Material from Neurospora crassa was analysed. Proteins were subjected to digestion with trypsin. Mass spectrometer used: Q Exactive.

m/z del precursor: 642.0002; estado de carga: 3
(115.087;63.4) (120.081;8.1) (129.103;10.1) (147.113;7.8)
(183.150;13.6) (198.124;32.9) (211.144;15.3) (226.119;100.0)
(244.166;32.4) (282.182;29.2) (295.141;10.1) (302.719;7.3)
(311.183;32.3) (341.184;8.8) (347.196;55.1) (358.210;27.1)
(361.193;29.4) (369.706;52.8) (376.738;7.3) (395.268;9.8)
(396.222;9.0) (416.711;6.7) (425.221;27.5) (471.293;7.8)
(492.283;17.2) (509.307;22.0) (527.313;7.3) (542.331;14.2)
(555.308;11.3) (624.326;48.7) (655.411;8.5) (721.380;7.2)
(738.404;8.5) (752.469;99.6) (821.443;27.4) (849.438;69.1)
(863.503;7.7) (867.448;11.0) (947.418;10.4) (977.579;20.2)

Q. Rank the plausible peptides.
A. {"GPRPFS[Phospho]PQPQPLALNPK": "almost certain, 99%"}

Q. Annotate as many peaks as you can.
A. [(120.08, "imm. F"), (129.10, "y1-H2O"), (147.11, "y1"), (183.15, "int PL-CO"), (198.12, "int PQ-CO"), (211.14, "int PL"), (226.12, "int PQ"), (244.17, "y2"), (282.18, "int PLA"), (311.18, "b3"), (341.18, "y3-NH3"), (358.21, "y3"), (361.19, "b7-H3PO4(2+)"), (376.74, "y7(2+)"), (395.27, "int PLAL"), (396.22, "int ALNP"), (425.22, "b8-H3PO4(2+)"), (471.29, "y4"), (509.31, "int PLALN"), (527.31, "a5"), (542.33, "y5"), (555.31, "b5"), (624.33, "b6-H3PO4"), (655.41, "y6"), (721.38, "b7-H3PO4"), (752.47, "y7"), (849.44, "b8-H3PO4"), (863.50, "y8-NH3"), (947.42, "b8"), (977.58, "y9")]

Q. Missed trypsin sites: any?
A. Count: 0.

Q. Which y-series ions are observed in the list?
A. y1, y2, y3, y4, y5, y6, y7 and y9.

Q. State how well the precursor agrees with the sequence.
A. A theoretical m/z of 641.9995 puts the error at +1.0 ppm.

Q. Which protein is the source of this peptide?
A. Phospholipid-binding protein (NCU02026, Q1K923), residues 420 to 436.